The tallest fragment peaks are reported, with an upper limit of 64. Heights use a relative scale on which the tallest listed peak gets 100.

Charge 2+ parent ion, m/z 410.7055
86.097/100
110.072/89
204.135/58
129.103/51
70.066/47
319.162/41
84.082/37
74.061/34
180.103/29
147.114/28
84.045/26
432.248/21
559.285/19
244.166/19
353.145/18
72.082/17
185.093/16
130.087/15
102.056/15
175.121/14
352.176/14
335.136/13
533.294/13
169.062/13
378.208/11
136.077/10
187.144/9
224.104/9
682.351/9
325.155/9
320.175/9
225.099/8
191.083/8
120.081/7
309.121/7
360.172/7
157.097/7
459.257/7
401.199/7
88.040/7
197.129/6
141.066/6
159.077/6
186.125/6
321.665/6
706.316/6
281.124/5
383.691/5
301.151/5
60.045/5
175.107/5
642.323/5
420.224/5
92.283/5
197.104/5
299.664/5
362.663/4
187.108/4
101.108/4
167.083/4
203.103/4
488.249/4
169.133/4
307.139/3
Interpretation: EGTTLDGK [99%]
PTMs: none
Theoretical neutral mass: 819.3974 Da
Precursor error: -1.2 ppm
Matched intensity: 49%
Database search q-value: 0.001
From protein: L-xylulose reductase (FUG_LOCUS356067, A0A4E9DVH5)
Residues: 192-199
Protein's organism: Gibberella zeae
Observed mass: 819.396 Da
Peak labels:
- 74.061: immonium T
- 84.045: immonium E-H2O
- 84.082: immonium K-NH3
- 86.097: immonium L/I
- 88.040: immonium D
- 101.108: immonium K
- 102.056: a1
- 129.103: y1-H2O
- 130.087: y1-NH3
- 147.114: y1
- 159.077: a2
- 169.062: b2-H2O
- 186.125: y2-H2O
- 187.108: y2-NH3
- 204.135: y2
- 301.151: y3-H2O
- 319.162: y3
- 432.248: y4
- 533.294: y5

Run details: Sample from Fusarium graminearum. Sample details: extract: stress granule-enriched fraction. Digestion enzyme: trypsin. Spectra were acquired on Q Exactive.